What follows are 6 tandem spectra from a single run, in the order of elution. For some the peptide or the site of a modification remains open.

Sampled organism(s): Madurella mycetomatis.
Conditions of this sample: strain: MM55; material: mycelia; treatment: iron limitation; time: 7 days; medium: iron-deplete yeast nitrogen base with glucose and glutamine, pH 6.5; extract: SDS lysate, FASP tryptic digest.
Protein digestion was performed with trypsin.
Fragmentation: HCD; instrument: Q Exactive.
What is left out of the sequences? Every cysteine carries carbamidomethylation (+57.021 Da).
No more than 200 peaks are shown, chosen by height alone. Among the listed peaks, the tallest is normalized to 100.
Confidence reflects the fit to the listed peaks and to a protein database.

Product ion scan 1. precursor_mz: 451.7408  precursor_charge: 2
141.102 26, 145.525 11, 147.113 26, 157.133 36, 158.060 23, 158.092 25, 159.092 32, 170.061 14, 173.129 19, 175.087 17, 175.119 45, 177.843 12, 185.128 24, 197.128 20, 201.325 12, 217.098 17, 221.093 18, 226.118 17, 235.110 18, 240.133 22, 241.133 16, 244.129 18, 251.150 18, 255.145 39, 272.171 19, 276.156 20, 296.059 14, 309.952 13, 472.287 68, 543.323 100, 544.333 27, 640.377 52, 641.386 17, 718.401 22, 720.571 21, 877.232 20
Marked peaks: 175.119 y1 | 272.171 y2 | 472.287 y4 | 543.323 y5 | 640.377 y6 | 158.092 y1-NH3 | 255.145 y2-NH3 | 235.110 a2 | 641.386 y6 iso1
First choice: FDPASIPR
Estimated probability: 90%
Other contenders: none
Calculated monoisotopic mass: 901.4658 Da
Precursor error: +1.4 ppm
Intensity explained: 42%
Bond coverage: 5 of 7
Protein: chitin synthase (MMYC01_202225, A0A175WEW8)
Residues whose order the peaks leave open: F1-D2, S5-I6

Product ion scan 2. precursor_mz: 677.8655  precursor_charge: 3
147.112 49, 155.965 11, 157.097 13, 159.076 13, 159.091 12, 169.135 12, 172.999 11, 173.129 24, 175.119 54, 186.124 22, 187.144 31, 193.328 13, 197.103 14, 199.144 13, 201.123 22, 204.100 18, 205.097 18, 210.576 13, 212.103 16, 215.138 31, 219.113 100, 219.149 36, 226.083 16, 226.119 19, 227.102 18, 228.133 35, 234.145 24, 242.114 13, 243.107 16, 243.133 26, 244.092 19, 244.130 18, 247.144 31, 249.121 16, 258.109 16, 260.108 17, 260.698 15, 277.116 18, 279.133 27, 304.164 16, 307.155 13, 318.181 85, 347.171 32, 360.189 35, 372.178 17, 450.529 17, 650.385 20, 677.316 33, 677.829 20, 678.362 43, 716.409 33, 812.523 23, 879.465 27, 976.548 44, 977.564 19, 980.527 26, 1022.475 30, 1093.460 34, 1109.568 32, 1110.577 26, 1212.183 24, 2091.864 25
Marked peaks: nothing assigned
First choice: no confident match

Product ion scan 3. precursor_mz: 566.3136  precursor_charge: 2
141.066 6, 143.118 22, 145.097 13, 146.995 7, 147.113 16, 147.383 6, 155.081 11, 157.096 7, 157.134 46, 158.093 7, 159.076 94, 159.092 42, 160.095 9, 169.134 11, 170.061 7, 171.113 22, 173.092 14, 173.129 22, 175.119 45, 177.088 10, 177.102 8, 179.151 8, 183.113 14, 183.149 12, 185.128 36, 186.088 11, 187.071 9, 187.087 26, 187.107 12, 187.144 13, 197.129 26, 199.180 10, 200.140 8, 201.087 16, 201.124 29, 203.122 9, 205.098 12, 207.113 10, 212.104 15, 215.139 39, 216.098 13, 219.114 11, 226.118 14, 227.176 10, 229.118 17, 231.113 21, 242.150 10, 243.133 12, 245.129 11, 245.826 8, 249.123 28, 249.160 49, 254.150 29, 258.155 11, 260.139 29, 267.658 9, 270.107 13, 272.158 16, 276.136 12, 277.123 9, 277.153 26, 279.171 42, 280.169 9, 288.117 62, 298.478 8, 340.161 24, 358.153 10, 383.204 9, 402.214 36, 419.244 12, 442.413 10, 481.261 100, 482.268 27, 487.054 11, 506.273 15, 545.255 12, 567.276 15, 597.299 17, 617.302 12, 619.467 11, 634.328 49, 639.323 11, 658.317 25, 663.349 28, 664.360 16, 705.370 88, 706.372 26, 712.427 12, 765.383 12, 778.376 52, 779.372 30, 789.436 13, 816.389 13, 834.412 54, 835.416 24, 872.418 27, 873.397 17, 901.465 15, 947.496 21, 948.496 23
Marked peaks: 175.119 y1 | 419.244 y3 | 506.273 y4 | 634.328 y6 | 705.370 y7 | 834.412 y8 | 947.496 y9 | 185.128 b2 | 158.093 y1-NH3 | 402.214 y3-NH3 | 617.302 y6-NH3 | 157.134 a2 | 216.098 int GAS | 706.372 y7 iso1 | 835.416 y8 iso1 | 948.496 y9 iso1
First choice: ALIEAGASPFR
Estimated probability: 95%
Other contenders: none
Calculated monoisotopic mass: 1130.6084 Da
Precursor error: +3.7 ppm
Intensity explained: 24%
Bond coverage: 7 of 10
Protein: Transcription factor SWI6 (MMYC01_201703, A0A175WEK5)
Residues whose order the peaks leave open: A1-L2, G6-A7, P9-F10

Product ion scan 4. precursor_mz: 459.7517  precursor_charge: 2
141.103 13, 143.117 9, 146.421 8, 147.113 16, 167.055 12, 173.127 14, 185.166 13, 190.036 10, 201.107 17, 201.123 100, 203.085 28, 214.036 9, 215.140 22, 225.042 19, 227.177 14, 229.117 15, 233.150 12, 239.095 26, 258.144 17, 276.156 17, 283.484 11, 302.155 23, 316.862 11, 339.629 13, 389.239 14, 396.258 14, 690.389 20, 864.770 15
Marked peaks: 147.113 y1 | 276.156 y2 | 389.239 y3 | 690.389 y6 | 229.117 b2 | 258.144 y2-H2O | 201.123 a2 | 302.155 int MAV
First choice: DLMAVIEK
Estimated probability: 60%
Other contenders: none

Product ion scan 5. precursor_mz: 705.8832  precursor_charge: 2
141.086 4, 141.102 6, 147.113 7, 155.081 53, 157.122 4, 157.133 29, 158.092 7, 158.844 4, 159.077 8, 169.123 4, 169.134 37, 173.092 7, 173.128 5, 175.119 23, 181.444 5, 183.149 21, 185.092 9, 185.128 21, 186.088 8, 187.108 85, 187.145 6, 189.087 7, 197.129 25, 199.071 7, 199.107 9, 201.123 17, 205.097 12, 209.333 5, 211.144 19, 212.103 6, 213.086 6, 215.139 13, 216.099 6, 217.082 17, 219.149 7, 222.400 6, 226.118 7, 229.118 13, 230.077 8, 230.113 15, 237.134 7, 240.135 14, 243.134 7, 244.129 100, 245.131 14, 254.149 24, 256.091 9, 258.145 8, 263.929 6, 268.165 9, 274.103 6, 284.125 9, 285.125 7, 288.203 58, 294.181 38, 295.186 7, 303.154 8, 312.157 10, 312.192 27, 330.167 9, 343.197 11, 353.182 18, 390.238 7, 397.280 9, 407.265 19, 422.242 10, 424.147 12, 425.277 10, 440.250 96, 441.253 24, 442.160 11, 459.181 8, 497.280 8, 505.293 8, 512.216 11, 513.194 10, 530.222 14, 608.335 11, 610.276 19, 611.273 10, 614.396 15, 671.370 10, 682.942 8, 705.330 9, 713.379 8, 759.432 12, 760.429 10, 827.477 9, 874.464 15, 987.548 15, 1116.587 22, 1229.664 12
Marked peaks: nothing assigned
First choice: none found

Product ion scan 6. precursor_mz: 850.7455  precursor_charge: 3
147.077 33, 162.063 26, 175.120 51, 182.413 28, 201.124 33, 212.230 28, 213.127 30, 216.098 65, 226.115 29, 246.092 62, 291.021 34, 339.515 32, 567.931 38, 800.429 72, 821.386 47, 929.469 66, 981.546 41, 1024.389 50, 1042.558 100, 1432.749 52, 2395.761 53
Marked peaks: 175.120 y1 | 800.429 y6 | 929.469 y7 | 1042.558 y8 | 216.098 b2
First choice: SQTDIDDSEKEFILEYYSLVR
Estimated probability: 90%
Other contenders: none
Calculated monoisotopic mass: 2549.2173 Da
Precursor error: -1.0 ppm
Intensity explained: 37%
Bond coverage: 5 of 20
Protein: Prestalk A differentiation protein A (MMYC01_202706, A0A175WAG5)
Residues whose order the peaks leave open: S1-Q2, T3-I13, Y16-V20